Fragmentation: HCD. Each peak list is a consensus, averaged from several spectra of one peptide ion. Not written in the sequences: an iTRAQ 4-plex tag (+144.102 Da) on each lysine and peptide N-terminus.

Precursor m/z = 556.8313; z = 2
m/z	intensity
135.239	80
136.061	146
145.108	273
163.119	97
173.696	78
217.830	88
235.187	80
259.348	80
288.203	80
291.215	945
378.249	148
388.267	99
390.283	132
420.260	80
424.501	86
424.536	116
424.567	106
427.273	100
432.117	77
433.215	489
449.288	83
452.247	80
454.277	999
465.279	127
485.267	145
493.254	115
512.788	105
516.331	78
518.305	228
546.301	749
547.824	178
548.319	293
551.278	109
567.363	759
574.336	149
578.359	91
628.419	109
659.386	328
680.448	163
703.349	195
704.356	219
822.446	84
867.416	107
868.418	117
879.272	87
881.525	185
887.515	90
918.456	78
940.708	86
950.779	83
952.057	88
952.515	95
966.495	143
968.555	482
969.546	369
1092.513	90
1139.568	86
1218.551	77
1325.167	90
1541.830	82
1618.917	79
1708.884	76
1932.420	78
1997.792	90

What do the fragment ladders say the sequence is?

Taking the precursor at m/z 556.8313 with its charge of 2+, we get a neutral mass of 1111.648 Da.

y ladder from the C-terminus, baseline water + proton = 19.018:
y1 291.215: +272.197 = K(+144.10)
y2 454.277: +163.062 = Y
y3 567.363: +113.086 = L/I
y4 680.448: +113.085 = L/I
y6 881.525: +201.077 = a gap that fits N + S (order open)
What is left from the last y ion to MH+: 231.13 = S with the terminal +144.10

b ions read from the N-terminal end; the starting point is a proton (1.007):
b(n) 433.215: +432.208 = a gap that this step does not resolve
b(n) 546.301: +113.086 = L/I
b(n) 659.386: +113.085 = L/I
b(n) 822.446: +163.060 = Y
What is left from the last b ion to MH+ less water: 272.20 = K(+144.10)

So far the sequence reads S[201.077]LLYK, with masses in place of the unread parts. I and L are not distinguished.

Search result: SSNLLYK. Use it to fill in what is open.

SN accounts for the 201.077 gap (calc. 201.075).
Total: 1111.648 Da calculated, 1111.648 Da from the precursor.

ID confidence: 0.99
Annotated peaks: 291.215 = y1+ +K, 454.277 = y2+ +Y, 567.363 = y3+ +L, 680.448 = y4+ +L, 881.525 = y6+ +SN, 433.215 = b3+ +SSN, 546.301 = b4+ +L, 659.386 = b5+ +L, 822.446 = b6+ +Y, 518.305 = a4+, 547.824 = parent-H2O++, 548.319 = parent-NH3++, 145.108 = whole tag